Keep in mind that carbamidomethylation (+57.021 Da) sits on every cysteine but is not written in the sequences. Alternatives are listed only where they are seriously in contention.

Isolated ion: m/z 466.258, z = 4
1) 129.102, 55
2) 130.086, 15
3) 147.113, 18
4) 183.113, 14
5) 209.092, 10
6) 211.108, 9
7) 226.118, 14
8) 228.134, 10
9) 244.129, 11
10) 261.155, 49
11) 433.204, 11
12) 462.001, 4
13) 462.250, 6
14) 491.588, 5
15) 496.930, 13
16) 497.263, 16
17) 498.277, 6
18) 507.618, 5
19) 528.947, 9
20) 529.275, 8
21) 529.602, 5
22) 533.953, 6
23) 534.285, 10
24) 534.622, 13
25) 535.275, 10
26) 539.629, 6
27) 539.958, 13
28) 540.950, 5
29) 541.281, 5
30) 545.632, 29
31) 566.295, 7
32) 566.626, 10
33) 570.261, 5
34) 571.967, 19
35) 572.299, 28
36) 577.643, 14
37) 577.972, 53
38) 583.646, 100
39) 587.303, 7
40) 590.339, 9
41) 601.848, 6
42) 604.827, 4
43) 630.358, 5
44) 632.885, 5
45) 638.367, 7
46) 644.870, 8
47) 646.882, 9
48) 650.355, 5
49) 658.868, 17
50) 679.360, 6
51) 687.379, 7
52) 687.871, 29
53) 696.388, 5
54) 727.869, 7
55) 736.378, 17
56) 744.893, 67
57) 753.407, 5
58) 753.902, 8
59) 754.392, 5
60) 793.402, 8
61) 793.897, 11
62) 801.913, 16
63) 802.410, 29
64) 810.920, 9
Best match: LNNGRVANLRIAHGDNK
Confidence: confident
Alternative assignments: none
Mods: none
Chemical formula: C77H132N30O24
Calculated monoisotopic mass: 1861.0031 Da
Share of listed intensity explained: 40%
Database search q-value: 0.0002
Observed mass: 1861.003 Da
Residues whose order the peaks leave open: G4-V6, A7-A12, G14-D15
Peak annotations: 129.102 y1-H2O | 130.086 y1-NH3 | 147.113 y1 | 211.108 b2-NH3 | 228.134 b2 | 244.129 y2-NH3 | 261.155 y2 | 433.204 y4 | 462.001 parent-NH3^4 | 462.250 parent-NH3^4 M+1 | 507.618 y14^3 | 534.622 b15^3 | 545.632 y15^3 | 570.261 y5 | 583.646 y16^3 | 604.827 y11^2 | 638.367 b12-NH3^2 | 646.882 b12^2 | 736.378 y7-H2O

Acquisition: The peptides come from proteins digested with trypsin. Fragmentation by HCD; spectra measured on Orbitrap Exploris 480.